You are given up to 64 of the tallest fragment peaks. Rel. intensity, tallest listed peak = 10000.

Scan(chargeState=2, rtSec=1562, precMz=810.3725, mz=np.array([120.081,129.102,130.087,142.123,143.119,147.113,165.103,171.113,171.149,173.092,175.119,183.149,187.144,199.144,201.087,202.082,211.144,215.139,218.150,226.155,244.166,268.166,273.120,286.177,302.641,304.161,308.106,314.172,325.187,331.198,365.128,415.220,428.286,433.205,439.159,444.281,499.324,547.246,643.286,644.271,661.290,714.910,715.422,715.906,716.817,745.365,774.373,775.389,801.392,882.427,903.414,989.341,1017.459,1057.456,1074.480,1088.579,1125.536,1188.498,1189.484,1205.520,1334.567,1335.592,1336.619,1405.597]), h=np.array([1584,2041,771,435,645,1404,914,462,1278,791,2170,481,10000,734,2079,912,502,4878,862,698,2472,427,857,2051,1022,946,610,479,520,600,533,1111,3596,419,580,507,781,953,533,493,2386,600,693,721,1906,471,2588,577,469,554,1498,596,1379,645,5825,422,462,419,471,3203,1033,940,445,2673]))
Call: TIAEMGNELNNEER
Confidence: 99%
Elemental formula: C64H106N20O27S
Calculated monoisotopic mass: 1618.7257 Da
Precursor error: +2.9 ppm
Explained intensity: 58%
Bond coverage: 12 of 13
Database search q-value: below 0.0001
Measured neutral mass: 1618.730 Da
Assigned peaks: 175.12 y_1, 304.16 y_2, 433.21 y_3, 547.25 y_4, 661.29 y_5, 774.37 y_6, 903.41 y_7, 1017.46 y_8, 1074.48 y_9, 1205.52 y_10, 1334.57 y_11, 1405.60 y_12, 215.14 b_2, 286.18 b_3, 415.22 b_4, 643.29 y_5-H2O, 1057.46 y_9-NH3, 1188.50 y_10-NH3, 268.17 b_3-H2O, 187.14 a_2, 173.09 int AE-CO, 201.09 int AE, 314.17 int IAE

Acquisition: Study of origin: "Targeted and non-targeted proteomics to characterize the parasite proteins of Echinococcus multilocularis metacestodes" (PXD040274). Sample species: Echinococcus multilocularis. For digestion, trypsin was used. Acquired with HCD fragmentation.